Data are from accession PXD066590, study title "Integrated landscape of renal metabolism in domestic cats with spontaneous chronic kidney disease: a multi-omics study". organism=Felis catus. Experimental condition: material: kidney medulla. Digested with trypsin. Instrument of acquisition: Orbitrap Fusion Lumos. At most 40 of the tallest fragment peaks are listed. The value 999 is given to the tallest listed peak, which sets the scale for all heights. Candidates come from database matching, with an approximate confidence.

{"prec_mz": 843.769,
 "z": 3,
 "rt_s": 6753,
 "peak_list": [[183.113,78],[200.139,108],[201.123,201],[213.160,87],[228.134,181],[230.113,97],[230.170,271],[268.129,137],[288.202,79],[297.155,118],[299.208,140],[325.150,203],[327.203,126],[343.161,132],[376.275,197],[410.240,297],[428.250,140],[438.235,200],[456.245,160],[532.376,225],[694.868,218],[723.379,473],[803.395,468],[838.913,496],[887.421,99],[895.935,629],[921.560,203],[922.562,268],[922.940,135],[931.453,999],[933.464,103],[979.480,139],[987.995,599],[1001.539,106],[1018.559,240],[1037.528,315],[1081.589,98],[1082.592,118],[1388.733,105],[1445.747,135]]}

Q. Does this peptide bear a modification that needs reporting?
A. Yes, specifically carbamidomethylation on C11, carbamidomethylation on C14 and a TMT 6/10/11-plex tag on K21.

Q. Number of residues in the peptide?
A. Residues: 21.

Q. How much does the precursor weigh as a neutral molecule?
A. By the relation M = (m/z − 1.00728) × 3, M is 2528.285 Da.

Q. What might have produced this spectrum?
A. {"EVGGIVLANAC(cam)GPC(cam)IGQWDRK(tmt)": 0.99}

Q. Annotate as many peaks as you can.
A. 201.123 a2, 213.160 int(IV), 228.134 int(GGI), 230.170 cleaved tag, 268.129 b3-H2O, 325.150 b4-H2O, 327.203 int(VGGI), 343.161 b4, 376.275 y1, 428.250 a5, 438.235 b5-H2O, 456.245 b5, 532.376 y2, 694.868 y9^2, 723.379 y10^2, 803.395 y11^2, 838.913 y12^2, 887.421 y13-NH3^2, 895.935 y13^2, 922.940 y14-NH3^2, 931.453 y14^2, 979.480 y15-NH3^2, 987.995 y15^2, 1001.539 y6-NH3, 1018.559 y6, 1037.528 y16^2, 1388.733 y9, 1445.747 y10